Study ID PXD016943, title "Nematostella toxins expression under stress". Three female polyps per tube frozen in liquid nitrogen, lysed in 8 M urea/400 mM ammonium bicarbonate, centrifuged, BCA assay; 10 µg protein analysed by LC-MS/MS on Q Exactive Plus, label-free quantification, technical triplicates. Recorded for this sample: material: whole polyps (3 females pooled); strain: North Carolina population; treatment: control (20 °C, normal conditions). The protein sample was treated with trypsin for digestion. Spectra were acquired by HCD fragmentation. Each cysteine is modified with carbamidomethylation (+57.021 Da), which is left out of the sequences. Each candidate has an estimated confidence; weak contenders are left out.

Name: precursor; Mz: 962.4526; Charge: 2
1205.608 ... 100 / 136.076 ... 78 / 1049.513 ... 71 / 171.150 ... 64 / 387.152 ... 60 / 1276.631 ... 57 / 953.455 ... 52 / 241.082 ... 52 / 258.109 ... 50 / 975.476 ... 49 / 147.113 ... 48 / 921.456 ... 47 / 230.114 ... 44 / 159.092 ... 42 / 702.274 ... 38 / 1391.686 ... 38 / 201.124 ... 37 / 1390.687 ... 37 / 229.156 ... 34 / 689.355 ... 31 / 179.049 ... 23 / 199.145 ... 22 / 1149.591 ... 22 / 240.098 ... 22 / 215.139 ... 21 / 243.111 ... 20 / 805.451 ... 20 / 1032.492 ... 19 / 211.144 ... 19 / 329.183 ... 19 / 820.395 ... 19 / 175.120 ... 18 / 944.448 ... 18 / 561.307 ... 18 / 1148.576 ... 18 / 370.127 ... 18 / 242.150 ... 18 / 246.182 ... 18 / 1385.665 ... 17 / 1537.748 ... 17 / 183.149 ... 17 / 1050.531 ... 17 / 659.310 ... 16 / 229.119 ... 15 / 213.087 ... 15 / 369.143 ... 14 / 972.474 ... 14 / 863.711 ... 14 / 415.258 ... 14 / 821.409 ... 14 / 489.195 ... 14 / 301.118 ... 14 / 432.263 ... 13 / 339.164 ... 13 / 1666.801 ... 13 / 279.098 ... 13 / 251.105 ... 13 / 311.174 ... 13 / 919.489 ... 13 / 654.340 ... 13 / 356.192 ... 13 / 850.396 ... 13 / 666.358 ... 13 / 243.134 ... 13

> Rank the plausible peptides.
QEEFNAGVQTMQEWVK [very high]

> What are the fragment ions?
y1 = 147.11, Imm-W = 159.09, y2-NH3 = 229.16, a2 = 230.11, b2-H2O = 240.10, b2-NH3 = 241.08, NAG internal = 243.11, y2 = 246.18, b2 = 258.11, VQT-H2O internal = 311.17, VQT internal = 329.18, AGVQ internal = 356.19, b3-H2O = 369.14, b3-NH3 = 370.13, b3 = 387.15, y3 = 432.26, y4 = 561.31, y5 = 689.36, b6-NH3 = 702.27, y6 = 820.40, y7 = 921.46, p-H2O^2 = 953.46, y8-NH3 = 1032.49, y8 = 1049.51, y9 = 1148.58, y10 = 1205.61, y11 = 1276.63, y12 = 1390.69, y12 13C = 1391.69, y13 = 1537.75, y14 = 1666.80

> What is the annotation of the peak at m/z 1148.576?
m/z 1148.576, ion y9, the last 9 residues (VQTMQEWVK), charge 1+.

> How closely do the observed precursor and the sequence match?
Theoretical m/z 962.4489; mass error +3.8 ppm.